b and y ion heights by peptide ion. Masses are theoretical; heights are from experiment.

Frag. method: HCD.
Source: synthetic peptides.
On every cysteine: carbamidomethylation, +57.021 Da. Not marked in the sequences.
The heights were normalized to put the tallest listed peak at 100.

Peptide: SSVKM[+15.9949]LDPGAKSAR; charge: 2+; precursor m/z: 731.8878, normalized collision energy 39
686.3944=100 = y7
914.5054=8 = y9
801.4213=7 = y8
175.1190=5 = y1
1061.5408=4 = y10
175.0713=4 = b2
461.2831=3 = y4
333.1881=3 = y3
595.3215=2 = y11^2
549.2701=2 = b5
777.3811=2 = b7
343.7008=2 = y7^2
402.2347=2 = b4
589.3416=2 = y6
1189.6357=1 = y11
274.1397=1 = b3

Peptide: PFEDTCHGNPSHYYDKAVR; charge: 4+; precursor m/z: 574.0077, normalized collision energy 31
732.6570=100 = y18^3
751.4097=73 = y6
703.8442=63 = y12^2
683.6342=62 = y17^3
914.4730=58 = y7
618.3120=48 = y10^2
473.3195=43 = y4
772.3737=41 = y13^2
588.3464=37 = y5
526.2696=37 = y8^2
602.2776=34 = y15^3
175.1190=30 = y1
515.2515=26 = y13^3
640.6199=26 = y16^3
245.1284=25 = b2
457.7402=24 = y7^2
529.7034=18 = b9^2
489.1980=17 = b4
690.2753=15 = b12^2
960.4263=14 = y16^2
1051.5320=14 = y8
460.5193=13 = b12^3
902.9128=12 = y15^2
345.2245=12 = y3
444.1713=6 = b7^2
621.7458=5 = b11^2
1235.6167=5 = y10
374.1711=4 = b3
472.6820=4 = b8^2
852.3890=4 = y14^2
514.8737=4 = b13^3
274.1874=3 = y2

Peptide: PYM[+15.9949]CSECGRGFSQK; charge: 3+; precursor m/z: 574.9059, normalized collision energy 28
731.7972=100 = y12^2
813.3289=66 = y13^2
658.2795=44 = y11^2
261.1234=23 = b2
147.1128=14 = y1
724.7732=12 = b12^2
408.1588=12 = b3
788.8025=11 = b13^2
578.2642=11 = y10^2
470.2269=10 = y8^2
681.2572=7 = b11^2
566.2933=5 = y5
362.2034=3 = y3
568.1894=3 = b4
784.2640=2 = b6
534.7482=2 = y9^2
939.4465=2 = y8
1155.5211=2 = y10
275.1714=2 = y2
607.7230=2 = b10^2
655.2214=2 = b5
779.4158=2 = y7
1315.5518=2 = y11
579.2123=1 = b9^2
390.2116=1 = y7^2
509.2718=1 = y4

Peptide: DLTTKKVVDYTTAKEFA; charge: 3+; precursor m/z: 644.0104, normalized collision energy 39
229.1183=100 = b2
237.1234=58 = y2
494.2609=49 = y4
565.2980=48 = y5
666.3457=23 = y6
786.4720=23 = b7
687.4036=23 = b6
330.1660=16 = b3
767.3934=16 = y7
885.5404=12 = b8
559.3086=11 = b5
366.1660=10 = y3